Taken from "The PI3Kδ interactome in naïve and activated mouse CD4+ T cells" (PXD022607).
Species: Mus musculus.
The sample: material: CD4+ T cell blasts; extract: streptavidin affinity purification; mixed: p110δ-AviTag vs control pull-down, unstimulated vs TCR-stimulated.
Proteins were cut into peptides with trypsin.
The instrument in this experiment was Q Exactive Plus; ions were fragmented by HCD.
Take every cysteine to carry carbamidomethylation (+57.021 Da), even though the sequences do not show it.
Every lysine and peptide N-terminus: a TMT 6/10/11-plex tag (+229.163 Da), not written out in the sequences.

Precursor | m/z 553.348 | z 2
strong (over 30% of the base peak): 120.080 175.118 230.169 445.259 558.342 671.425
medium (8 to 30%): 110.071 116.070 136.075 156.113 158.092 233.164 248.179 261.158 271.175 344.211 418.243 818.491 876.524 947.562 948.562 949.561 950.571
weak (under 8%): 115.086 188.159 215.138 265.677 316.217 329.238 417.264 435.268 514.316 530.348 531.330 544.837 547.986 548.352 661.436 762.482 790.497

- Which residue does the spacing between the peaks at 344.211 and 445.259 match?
  The peaks are 101.048 apart, matching threonine (T) with residue mass 101.048.

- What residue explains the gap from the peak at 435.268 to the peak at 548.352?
  Gap: 113.084 | Match: leucine or isoleucine (L/I) | Residue mass: 113.084

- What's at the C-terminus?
  Arginine, symbol R.

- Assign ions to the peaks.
  120.080 Imm-F
158.092 y1-NH3
175.118 y1
215.138 int(TI)
230.169 whole tag
233.164 int(LF-CO)
261.158 int(LF)
271.175 y2-NH3
316.217 a1
344.211 b1
417.264 a2
418.243 y3-NH3
435.268 y3
445.259 b2
530.348 a3
531.330 y4-NH3
544.837 prec-NH3(2+)
548.352 y4
558.342 b3
661.436 y5
671.425 b4
762.482 y6
790.497 a5
818.491 b5

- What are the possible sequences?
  {"NTILFLR": "98%"}

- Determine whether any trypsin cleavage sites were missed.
  It has none.

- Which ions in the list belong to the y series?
  y1, y3, y4, y5 and y6.

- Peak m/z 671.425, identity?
  m/z 671.425 represents b4, namely the first 4 residues (NTIL), charge 1+.